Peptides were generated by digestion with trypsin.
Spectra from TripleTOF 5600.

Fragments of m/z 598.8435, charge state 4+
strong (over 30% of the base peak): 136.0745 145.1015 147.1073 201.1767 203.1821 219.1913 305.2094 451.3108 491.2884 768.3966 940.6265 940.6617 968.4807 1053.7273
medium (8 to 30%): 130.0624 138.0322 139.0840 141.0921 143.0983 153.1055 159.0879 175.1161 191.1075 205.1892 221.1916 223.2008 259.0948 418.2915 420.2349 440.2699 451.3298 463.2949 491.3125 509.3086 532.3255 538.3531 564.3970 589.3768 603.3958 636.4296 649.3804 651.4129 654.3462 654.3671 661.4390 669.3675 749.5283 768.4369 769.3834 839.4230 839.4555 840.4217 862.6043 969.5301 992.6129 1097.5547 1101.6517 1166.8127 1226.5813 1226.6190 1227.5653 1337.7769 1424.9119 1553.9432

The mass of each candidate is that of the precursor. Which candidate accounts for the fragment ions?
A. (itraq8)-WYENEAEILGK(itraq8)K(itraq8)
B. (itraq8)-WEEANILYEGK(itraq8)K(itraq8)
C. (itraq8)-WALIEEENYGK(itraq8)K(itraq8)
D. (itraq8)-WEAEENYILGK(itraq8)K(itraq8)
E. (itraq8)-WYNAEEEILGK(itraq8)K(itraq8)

The answer is (itraq8)-WYNAEEEILGK(itraq8)K(itraq8), option E.

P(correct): 99%
Fragment assignments: y1 451.3108, y3 940.6265, y4 1053.7273, y5 1166.8127, y7 1424.9119, y8 1553.9432, b1 491.2884, b2 654.3462, b3 768.3966, b4 839.4230, b5 968.4807, b7 1226.5813, a1 463.2949, Y immonium 136.0745